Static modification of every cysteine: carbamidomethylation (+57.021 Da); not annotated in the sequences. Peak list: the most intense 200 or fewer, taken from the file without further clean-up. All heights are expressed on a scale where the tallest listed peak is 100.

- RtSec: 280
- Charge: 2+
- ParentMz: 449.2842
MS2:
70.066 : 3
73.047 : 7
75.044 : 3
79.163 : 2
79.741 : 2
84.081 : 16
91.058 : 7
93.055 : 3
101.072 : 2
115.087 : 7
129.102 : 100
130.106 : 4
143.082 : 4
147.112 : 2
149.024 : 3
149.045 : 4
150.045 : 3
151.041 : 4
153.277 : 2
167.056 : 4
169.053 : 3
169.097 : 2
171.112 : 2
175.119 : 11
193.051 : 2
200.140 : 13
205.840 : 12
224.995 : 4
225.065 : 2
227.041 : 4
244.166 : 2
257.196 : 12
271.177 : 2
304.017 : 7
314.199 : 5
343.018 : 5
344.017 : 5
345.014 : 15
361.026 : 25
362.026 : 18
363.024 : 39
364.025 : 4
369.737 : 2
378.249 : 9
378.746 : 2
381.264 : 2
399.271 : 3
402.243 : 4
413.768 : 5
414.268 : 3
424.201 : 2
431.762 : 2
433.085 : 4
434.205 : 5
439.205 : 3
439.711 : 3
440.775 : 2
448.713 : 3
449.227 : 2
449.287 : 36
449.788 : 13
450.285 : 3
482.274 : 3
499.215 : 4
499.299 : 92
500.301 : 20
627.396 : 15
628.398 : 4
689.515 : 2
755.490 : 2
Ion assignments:
mz,ion
175.119,y1
402.243,y4
499.299,y5
627.396,y6
314.199,y6²⁺
755.490,y7
378.249,y7²⁺
413.768,y8²⁺
143.082,b2
271.177,b3
399.271,b4
200.140,b4²⁺
482.274,y5-NH3
369.737,y7-NH3²⁺
381.264,b4-H2O
115.087,a2
440.775,parent-NH3²⁺
449.287,parent²⁺
70.066,P immonium
84.081,K-NH3 immonium
414.268,y8²⁺ iso1
449.788,parent²⁺ iso1
450.285,parent²⁺ iso2
500.301,y5 iso1
628.398,y6 iso1
Putative IDs: {"AAKKPAGVR": 0.99}
PTMs: none
Formula: C39H72N14O10
Matched intensity: 45%
Bonds covered: 6 of 8
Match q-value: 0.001
Order not fixed by the main ion series: A6-V8

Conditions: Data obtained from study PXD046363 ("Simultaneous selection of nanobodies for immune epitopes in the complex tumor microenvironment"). Species sampled: Mus musculus. Nanobodies selected by in vivo phage display against immune cells in tumor-bearing mice were tested for their targets. Nanobody pull-downs from mouse splenocyte membrane protein extracts were analysed by mass spectrometry to identify binding proteins such as PHB2. Protein digestion was performed with trypsin. The measurements were made on Q Exactive HF.